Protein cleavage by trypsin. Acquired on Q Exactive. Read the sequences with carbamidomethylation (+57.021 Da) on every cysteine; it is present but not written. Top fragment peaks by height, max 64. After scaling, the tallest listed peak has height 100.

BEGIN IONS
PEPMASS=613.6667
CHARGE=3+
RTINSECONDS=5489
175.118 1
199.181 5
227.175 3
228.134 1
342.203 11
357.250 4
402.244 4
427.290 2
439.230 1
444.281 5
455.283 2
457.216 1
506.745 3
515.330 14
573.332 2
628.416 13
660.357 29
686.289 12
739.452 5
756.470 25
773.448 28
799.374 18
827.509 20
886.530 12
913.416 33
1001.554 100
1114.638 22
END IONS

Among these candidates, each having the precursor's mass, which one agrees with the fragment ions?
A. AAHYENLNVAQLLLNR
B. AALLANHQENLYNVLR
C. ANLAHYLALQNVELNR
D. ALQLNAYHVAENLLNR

A; AAHYENLNVAQLLLNR. Totals of matched b and y ions: 11 for A, 1 for B, 2 for C and 3 for D.

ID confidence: secure, 99%
Fragment assignments: 175.12 is y1 | 199.18 is internal LL-CO | 227.18 is internal LL | 228.13 is internal NL | 402.24 is y3 | 455.28 is y8-NH3 2+ | 457.22 is b8 2+ | 506.75 is b9 2+ | 515.33 is y4 | 628.42 is y5 | 686.29 is b6 | 739.45 is y6-NH3 | 756.47 is y6 | 799.37 is b7 | 827.51 is y7 | 913.42 is b8